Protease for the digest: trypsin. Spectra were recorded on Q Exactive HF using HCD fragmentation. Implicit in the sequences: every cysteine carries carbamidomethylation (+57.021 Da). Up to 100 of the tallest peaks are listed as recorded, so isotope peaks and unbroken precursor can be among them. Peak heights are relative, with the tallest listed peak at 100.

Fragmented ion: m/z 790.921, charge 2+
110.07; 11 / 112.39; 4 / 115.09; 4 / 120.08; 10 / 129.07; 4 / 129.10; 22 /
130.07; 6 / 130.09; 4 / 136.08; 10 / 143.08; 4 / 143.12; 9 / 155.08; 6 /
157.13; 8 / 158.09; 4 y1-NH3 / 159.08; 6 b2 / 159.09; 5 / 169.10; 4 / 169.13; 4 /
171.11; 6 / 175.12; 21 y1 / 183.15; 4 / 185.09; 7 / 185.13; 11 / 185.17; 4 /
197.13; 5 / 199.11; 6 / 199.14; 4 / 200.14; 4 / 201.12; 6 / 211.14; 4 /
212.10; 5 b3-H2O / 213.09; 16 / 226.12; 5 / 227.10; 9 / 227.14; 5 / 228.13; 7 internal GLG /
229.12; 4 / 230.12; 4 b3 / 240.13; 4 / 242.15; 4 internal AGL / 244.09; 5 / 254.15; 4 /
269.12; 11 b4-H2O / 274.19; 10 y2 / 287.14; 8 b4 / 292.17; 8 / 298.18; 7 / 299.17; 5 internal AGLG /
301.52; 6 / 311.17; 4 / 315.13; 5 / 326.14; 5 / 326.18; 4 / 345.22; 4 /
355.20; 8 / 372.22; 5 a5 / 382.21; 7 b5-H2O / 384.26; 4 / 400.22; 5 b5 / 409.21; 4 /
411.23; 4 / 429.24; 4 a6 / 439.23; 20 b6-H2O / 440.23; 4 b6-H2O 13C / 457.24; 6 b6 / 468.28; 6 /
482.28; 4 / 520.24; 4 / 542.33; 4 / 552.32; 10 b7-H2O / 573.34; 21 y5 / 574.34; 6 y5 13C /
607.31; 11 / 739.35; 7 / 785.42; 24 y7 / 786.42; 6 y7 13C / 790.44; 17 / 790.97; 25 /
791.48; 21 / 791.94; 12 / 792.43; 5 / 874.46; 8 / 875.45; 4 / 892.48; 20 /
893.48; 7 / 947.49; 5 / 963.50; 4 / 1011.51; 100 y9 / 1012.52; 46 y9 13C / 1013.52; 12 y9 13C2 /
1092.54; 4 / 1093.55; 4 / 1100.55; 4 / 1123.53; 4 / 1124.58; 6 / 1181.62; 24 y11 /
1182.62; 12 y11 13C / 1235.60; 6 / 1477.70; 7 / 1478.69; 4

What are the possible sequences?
{"SAAGLGLPEPDLGEVR": "99%"}

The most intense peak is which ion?
Identity of m/z 1011.51: y9 - the last 9 residues (PEPDLGEVR), charge 1+.

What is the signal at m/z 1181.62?
Peak at m/z 1181.62, assigned y11: the last 11 residues (GLPEPDLGEVR), charge 1+.

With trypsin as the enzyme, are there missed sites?
No missed cleavages.